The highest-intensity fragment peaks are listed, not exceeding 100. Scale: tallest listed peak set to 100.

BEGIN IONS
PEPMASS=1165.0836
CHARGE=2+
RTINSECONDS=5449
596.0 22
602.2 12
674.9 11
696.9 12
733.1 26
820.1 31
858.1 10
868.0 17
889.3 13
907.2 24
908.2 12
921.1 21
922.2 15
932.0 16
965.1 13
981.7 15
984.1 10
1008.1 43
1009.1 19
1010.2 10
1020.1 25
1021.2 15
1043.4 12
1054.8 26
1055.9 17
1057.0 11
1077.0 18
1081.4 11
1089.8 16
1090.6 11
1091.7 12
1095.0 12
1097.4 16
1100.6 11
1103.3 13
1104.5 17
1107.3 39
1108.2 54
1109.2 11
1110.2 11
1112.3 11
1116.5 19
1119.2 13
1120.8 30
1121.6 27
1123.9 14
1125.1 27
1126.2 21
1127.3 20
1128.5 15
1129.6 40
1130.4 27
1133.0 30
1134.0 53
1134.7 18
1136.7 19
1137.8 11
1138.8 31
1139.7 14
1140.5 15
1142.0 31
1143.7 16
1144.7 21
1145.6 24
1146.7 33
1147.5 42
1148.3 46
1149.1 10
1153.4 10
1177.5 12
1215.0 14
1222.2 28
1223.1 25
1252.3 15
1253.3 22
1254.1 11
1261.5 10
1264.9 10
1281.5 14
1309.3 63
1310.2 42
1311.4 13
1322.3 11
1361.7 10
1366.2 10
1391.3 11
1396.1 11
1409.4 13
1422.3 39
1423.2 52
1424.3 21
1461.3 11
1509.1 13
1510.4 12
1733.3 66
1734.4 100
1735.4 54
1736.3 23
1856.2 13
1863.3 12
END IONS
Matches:
  GYFVEPTIISDVSTSMQIWR	99%
Modified residues: none; Elemental formula: C106H161N25O32S; Precursor mass error: +2.8 ppm; Intensity explained: 23%; Cleavages seen: 8 of 19; Order taken from the database: G1-Y2, F3-E5, P6-I8, S10-V12, M16-R20
Annotated peaks:
y11	1309.3
y8	1008.1
y11+i	1310.2
y9 or b10	1107.3
y12	1422.3
y6	820.1
y10 or b11	1222.2
y18(2+)	1054.8
y5	733.1
b9	1020.1
b8	907.2
b5	596.0
y7	921.1
y8+i	1009.1
y7+i	922.2
b9+i	1021.2
b8+i	908.2
b6-18	674.9

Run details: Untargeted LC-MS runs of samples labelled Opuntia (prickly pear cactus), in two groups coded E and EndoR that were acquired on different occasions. The peptides come from proteins digested with trypsin. Frag. method: CID. Fragment masses are of low resolution, good to about 0.5 m/z.